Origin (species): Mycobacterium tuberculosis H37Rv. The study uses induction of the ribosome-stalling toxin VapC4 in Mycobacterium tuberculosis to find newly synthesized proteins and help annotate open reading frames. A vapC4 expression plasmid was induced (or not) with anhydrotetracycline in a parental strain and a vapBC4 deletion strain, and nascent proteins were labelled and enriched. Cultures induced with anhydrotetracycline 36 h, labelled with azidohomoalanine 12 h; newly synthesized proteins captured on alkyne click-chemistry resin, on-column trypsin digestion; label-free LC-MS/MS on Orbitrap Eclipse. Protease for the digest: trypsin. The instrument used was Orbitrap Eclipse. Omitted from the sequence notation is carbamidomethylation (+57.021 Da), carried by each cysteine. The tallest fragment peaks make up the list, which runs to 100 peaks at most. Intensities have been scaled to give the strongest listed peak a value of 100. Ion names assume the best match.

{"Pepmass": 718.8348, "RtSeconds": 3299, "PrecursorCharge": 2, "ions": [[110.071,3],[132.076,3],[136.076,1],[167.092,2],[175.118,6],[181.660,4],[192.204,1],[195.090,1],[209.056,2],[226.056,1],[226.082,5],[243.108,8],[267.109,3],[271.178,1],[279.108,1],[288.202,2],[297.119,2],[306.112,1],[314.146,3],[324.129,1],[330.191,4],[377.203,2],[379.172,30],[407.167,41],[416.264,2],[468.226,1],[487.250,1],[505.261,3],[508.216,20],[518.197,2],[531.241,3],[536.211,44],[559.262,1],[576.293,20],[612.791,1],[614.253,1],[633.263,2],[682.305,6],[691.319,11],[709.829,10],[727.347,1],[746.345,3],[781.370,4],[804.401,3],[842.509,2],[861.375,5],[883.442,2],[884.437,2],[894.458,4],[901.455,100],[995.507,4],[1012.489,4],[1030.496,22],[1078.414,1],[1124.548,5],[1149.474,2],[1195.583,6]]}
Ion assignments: y1 at 175.118 | y2 at 288.202 | y4 at 416.264 | y5 at 576.293 | y6 at 691.319 | y7 at 804.401 | y8 at 901.455 | y9 at 1030.496 | y11++ at 612.791 | b4 at 407.167 | b5 at 536.211 | b6 at 633.263 | b7 at 746.345 | b8 at 861.375 | b10 at 1078.414 | b11 at 1149.474 | y2-NH3 at 271.178 | y5-NH3 at 559.262 | y8-H2O at 883.442 | y8-NH3 at 884.437 | y9-H2O at 1012.489 | b5-H2O at 518.197 | a4 at 379.172 | a5 at 508.216 | prec-H2O++ at 709.829 | int(HE) at 267.109 | int(GHE) at 324.129 | imm. H at 110.071
Likeliest peptide: (pyro)-QTGHEPIDCGALR, confident, 99%
PTMs: cyclisation to pyroglutamate on the N-terminus; Chemical formula: C59H93N19O21S; Precursor error: +2.5 ppm; Intensity explained: 81%; Cleavages seen: 10 of 12; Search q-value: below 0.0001; Precursor neutral mass: 1435.655 Da; Residues the ladder does not order: Q1-T2, G3-H4